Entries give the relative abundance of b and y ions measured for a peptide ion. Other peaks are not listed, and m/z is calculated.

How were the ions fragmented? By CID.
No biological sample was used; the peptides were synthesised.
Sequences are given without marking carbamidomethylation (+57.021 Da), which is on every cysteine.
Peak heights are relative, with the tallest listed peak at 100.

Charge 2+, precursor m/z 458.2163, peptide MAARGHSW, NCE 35
624.303 [100] (b6)
356.171 [85] (b7²⁺)
292.129 [60] (y2)
711.336 [32] (b7)
357.178 [30] (y6²⁺)
205.097 [25] (y1)
713.348 [20] (y6)
312.655 [19] (b6²⁺)
784.385 [12] (y7)
274.122 [9] (b3)
392.696 [8] (y7²⁺)
430.223 [8] (b4)
642.311 [7] (y5)
321.659 [6] (y5²⁺)
203.085 [5] (b2)
487.245 [4] (b5)
429.188 [3] (y3)
486.210 [2] (y4)

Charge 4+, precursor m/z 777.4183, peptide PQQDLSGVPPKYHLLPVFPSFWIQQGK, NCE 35
837.454 [100] (b15²⁺)
717.382 [90] (y12²⁺)
1009.049 [71] (b18²⁺)
545.788 [58] (y9²⁺)
1090.568 [54] (y9)
825.410 [44] (b8)
624.012 [33] (b17³⁺)
759.415 [31] (y6)
935.515 [29] (b17²⁺)
673.035 [27] (b18³⁺)
619.322 [26] (y10²⁺)
558.638 [20] (b15³⁺)
520.944 [16] (b14³⁺)
726.342 [16] (b7)
845.446 [15] (b22³⁺)
993.515 [15] (y8)
573.336 [13] (y5)
724.370 [13] (b13²⁺)
734.397 [13] (b20³⁺)
761.421 [13] (y19³⁺)
906.483 [12] (y7)
1141.628 [12] (y19²⁺)
1237.636 [11] (y10)
922.463 [10] (b9)
1174.625 [9] (b21²⁺)
729.070 [8] (y18³⁺)
961.185 [8] (y25³⁺)
1433.758 [8] (y12)
968.513 [7] (b25³⁺)
1003.871 [7] (y26³⁺)
460.251 [6] (y4)
483.249 [6] (b13³⁺)
705.386 [6] (b19³⁺)
883.141 [6] (b23³⁺)
1101.091 [6] (b20²⁺)
1267.665 [6] (b22²⁺)
332.193 [5] (y3)
469.204 [5] (b4)
574.309 [5] (b11²⁺)
590.989 [5] (b16³⁺)
987.520 [5] (b26³⁺)
582.288 [4] (b5)
669.320 [4] (b6)
830.466 [4] (y14²⁺)
880.156 [4] (y23³⁺)
354.177 [3] (b3)
885.981 [3] (b16²⁺)
918.499 [3] (y24³⁺)
380.211 [2] (y6²⁺)
453.745 [2] (y7²⁺)
599.666 [2] (y15³⁺)
654.021 [2] (y16³⁺)
655.841 [2] (b12²⁺)
696.719 [2] (y17³⁺)
783.419 [2] (b21³⁺)
794.444 [2] (y20³⁺)
813.451 [2] (y21³⁺)
925.827 [2] (b24³⁺)
1044.575 [2] (y17²⁺)
842.462 [1] (y22³⁺)
898.996 [1] (y15²⁺)
1336.705 [1] (y11)

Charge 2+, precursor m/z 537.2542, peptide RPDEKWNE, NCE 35
369.188 [100] (b3)
626.326 [86] (b5)
463.728 [70] (b7²⁺)
705.320 [61] (y5)
254.161 [58] (b2)
498.231 [50] (b4)
812.405 [41] (b6)
262.103 [35] (y2)
820.347 [30] (y6)
448.183 [29] (y3)
406.706 [26] (b6²⁺)
576.278 [14] (y4)
917.400 [12] (y7)
459.204 [3] (y7²⁺)
926.448 [3] (b7)

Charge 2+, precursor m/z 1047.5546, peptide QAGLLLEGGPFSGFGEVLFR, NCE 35
1369.690 [100] (y13)
1498.733 [53] (y14)
1255.647 [47] (y11)
1611.817 [35] (y15)
1011.526 [30] (y9)
924.494 [29] (y8)
1312.668 [29] (y12)
720.404 [24] (y6)
983.525 [19] (y19²⁺)
948.007 [18] (y18²⁺)
579.801 [15] (y10²⁺)
725.419 [13] (b7)
534.340 [11] (y4)
839.462 [11] (b9)
862.954 [11] (y16²⁺)
1919.990 [11] (b19)
435.271 [10] (y3)
782.441 [10] (b8)
596.377 [9] (b6)
919.496 [9] (y17²⁺)
1560.769 [9] (b16)
806.412 [8] (y15²⁺)
1170.615 [8] (b12)
1374.705 [8] (b14)
1724.901 [8] (y16)
867.472 [6] (y7)
1083.583 [6] (b11)
1158.594 [6] (y10)
1772.922 [6] (b18)
483.293 [5] (b5)
663.382 [5] (y5)
749.870 [5] (y14²⁺)
936.515 [5] (b10)
1227.637 [5] (b13)
1659.838 [5] (b17)
322.187 [4] (y2)
628.327 [3] (y11²⁺)
656.838 [3] (y12²⁺)
685.349 [3] (y13²⁺)
1431.727 [1] (b15)

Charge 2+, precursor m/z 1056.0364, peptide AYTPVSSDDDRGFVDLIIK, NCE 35
1625.708 [100] (b15)
888.462 [80] (y16²⁺)
486.365 [71] (y4)
1175.678 [68] (y10)
1290.705 [67] (y11)
938.986 [56] (y17²⁺)
1851.876 [55] (b17)
645.856 [36] (y11²⁺)
1510.681 [36] (b14)
1738.792 [31] (b16)
926.442 [29] (b17²⁺)
1775.917 [29] (y16)
601.392 [27] (y5)
588.343 [26] (y10²⁺)
869.900 [24] (b16²⁺)
813.358 [23] (b15²⁺)
1020.518 [23] (y18²⁺)
904.550 [21] (y8)
982.984 [21] (b18²⁺)
1207.523 [20] (b11)
790.402 [18] (y14²⁺)
847.529 [18] (y7)
1579.796 [18] (y14)
1060.651 [17] (y9)
1411.612 [16] (b13)
1492.764 [16] (y13)
936.395 [15] (b9)
1964.960 [15] (b18)
700.460 [14] (y6)
821.368 [11] (b8)
532.277 [10] (b5)
706.341 [10] (b7)
755.844 [10] (b14²⁺)
1405.732 [9] (y12)
373.281 [8] (y3)
703.370 [8] (y12²⁺)
839.936 [8] (y15²⁺)
1264.544 [8] (b12)
619.309 [6] (b6)
336.155 [5] (b3)
604.265 [4] (b11²⁺)
746.886 [3] (y13²⁺)
1678.865 [3] (y15)
433.208 [2] (b4)

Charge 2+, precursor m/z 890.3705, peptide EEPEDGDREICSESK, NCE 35
761.328 [100] (y13²⁺)
1180.526 [37] (y10)
590.767 [36] (y10²⁺)
1008.478 [20] (y8)
825.849 [17] (y14²⁺)
817.318 [15] (b14²⁺)
610.250 [10] (y5)
1170.491 [10] (b10)
852.377 [9] (y7)
1546.596 [9] (b13)
712.802 [8] (y12²⁺)
657.236 [7] (b6)
600.215 [6] (b5)
648.280 [6] (y11²⁺)
772.263 [6] (b7)
450.219 [5] (y4)
723.334 [5] (y6)
928.364 [5] (b8)
1057.407 [5] (b9)
1295.553 [5] (y11)
665.764 [4] (b11²⁺)
709.280 [4] (b12²⁺)
1330.522 [4] (b11)
1633.628 [4] (b14)
529.207 [3] (b9²⁺)
1417.554 [3] (b12)
363.187 [2] (y3)
426.692 [2] (y7²⁺)
485.188 [2] (b4)
562.256 [2] (y9²⁺)
773.802 [2] (b13²⁺)
1123.505 [2] (y9)
1424.596 [2] (y12)
1521.649 [2] (y13)
464.686 [1] (b8²⁺)

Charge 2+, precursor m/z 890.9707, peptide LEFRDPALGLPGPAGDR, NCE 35
769.907 [100] (y15²⁺)
1120.611 [77] (y12)
661.330 [56] (b5)
669.331 [16] (y7)
1112.610 [12] (b10)
1606.822 [12] (b16)
839.437 [7] (y9)
1235.638 [5] (y13)
546.303 [4] (b4)
952.521 [3] (y10)
420.222 [2] (y9²⁺)
782.416 [2] (y8)
829.420 [2] (b7)
942.504 [2] (b8)
999.526 [2] (b9)
1266.684 [2] (b12)
347.167 [1] (y3)
515.257 [1] (y5)
572.279 [1] (y6)
696.373 [1] (y14²⁺)

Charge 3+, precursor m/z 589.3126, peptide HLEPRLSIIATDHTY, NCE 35
693.872 [100] (y12²⁺)
673.875 [89] (b12²⁺)
742.404 [51] (b13²⁺)
758.394 [51] (y13²⁺)
814.936 [40] (y14²⁺)
510.753 [33] (y9²⁺)
251.150 [30] (b2)
535.215 [30] (y4)
530.319 [28] (b9²⁺)
380.193 [26] (b3)
283.129 [16] (y2)
565.838 [14] (b10²⁺)
473.777 [11] (b8²⁺)
707.299 [9] (y6)
567.295 [7] (y10²⁺)
616.362 [7] (b11²⁺)
420.188 [5] (y3)
467.237 [5] (y8²⁺)
946.547 [5] (b8)
182.081 [4] (y1)
317.177 [4] (b5²⁺)
417.235 [4] (b7²⁺)
636.262 [4] (y5)
645.346 [4] (y11²⁺)
820.384 [4] (y7)
1346.743 [4] (b12)
239.126 [2] (b4²⁺)
792.928 [2] (b14²⁺)